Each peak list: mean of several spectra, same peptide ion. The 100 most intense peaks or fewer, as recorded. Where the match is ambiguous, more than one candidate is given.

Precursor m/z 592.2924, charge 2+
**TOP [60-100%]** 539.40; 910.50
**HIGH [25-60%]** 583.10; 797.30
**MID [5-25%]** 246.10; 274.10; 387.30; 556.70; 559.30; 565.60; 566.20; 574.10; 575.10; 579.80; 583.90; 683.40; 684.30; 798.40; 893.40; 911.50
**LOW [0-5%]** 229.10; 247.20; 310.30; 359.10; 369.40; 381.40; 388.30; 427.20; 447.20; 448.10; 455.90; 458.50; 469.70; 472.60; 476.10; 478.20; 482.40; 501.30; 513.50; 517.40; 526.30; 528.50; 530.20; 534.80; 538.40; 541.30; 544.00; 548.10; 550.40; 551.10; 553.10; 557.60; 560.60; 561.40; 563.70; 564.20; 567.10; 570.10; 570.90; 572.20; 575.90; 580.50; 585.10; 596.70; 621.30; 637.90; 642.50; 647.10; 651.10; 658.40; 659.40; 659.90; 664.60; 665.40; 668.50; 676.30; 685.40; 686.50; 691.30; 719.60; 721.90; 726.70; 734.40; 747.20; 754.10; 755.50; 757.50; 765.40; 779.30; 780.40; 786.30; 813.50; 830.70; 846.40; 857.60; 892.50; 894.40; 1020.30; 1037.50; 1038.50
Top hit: C[+57.0215]ILNSNTAYK, probability 99%
Elemental formula: C50H82N14O17S
Theoretical neutral mass: 1182.5703 Da
Explained intensity: 42%
Bond coverage: 4 of 9
Protein match: 5'-AMP-activated protein kinase subunit beta (amk2, P78789)
Residues: 239-248
Residues whose order the peaks leave open: C1-I2, S5-A8, Y9-K10
Fragment assignments: 910.50 (y8) | 583.10 (prec-18^2) | 797.30 (y7) | 911.50 (y8+i) | 246.10 (a2) | 683.40 (y6) | 274.10 (b2) | 798.40 (y7+i) | 387.30 (b3) | 893.40 (y8-17) | 780.40 (y7-17) | 779.30 (y7-18) | 501.30 (b4) | 310.30 (y2) | 892.50 (y8-18) | 894.40 (y8-17+i) | 388.30 (b3+i) | 786.30 (b7-17)

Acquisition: Organism(s): Schizosaccharomyces pombe. Fragmentation: CID. Fragments were measured at unit resolution, so match them within 0.5 m/z.